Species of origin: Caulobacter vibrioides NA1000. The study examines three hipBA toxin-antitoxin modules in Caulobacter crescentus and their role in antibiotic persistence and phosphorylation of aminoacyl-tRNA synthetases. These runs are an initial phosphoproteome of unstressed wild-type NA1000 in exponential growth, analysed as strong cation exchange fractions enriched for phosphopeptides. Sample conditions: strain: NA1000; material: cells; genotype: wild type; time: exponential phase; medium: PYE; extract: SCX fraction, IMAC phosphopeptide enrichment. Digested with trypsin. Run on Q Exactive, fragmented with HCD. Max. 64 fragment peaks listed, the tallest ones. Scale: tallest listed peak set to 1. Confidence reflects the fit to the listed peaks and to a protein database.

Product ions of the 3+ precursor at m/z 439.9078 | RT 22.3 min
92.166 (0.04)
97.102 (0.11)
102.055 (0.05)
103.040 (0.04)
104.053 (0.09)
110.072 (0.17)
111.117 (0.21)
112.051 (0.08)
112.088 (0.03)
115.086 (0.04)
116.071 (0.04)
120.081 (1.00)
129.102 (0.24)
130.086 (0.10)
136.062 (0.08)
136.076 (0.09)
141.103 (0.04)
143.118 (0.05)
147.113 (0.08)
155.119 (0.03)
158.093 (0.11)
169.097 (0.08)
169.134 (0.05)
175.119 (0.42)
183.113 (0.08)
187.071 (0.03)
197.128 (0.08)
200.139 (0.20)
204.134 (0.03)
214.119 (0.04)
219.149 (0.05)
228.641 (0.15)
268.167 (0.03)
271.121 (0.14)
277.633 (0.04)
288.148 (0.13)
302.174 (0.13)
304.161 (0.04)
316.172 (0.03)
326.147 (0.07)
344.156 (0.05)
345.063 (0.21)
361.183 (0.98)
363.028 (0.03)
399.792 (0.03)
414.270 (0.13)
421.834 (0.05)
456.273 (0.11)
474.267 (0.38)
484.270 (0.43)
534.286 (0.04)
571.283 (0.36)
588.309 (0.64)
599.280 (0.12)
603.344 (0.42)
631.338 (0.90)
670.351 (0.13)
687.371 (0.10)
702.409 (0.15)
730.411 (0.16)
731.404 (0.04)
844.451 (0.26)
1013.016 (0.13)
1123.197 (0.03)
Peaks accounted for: 120.081 imm. F; 361.183 y3; 631.338 b5; 588.309 y5; 484.270 b4; 175.119 y1; 603.344 a5; 474.267 y4; 571.283 y5-NH3; 844.451 b7; 730.411 b6; 702.409 a6; 271.121 b2-NH3; 670.351 y6-NH3; 288.148 b2; 456.273 a4; 158.093 y1-NH3; 104.053 imm. M; 197.128 internal PV; 169.134 internal PV-CO; 344.156 y3-NH3; 102.055 imm. E; 214.119 internal VN; 304.161 y2; 112.088 imm. R-NH3; 187.071 internal GE; 316.172 b5²⁺
Proposed peptide: MRPVFVNIGER
Confidence: secure, 99%
Next best: none close
PTMs: none
Calculated monoisotopic mass: 1316.7023 Da
Matched intensity: 69%
Cleavages seen: 8 of 10
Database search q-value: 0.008
Protein match: Methionine synthase (CCNA_02221, A0A0H3CA50)
Protein's organism: Caulobacter vibrioides
Observed mass: 1316.702 Da
Cleavage: one end was not made by the enzyme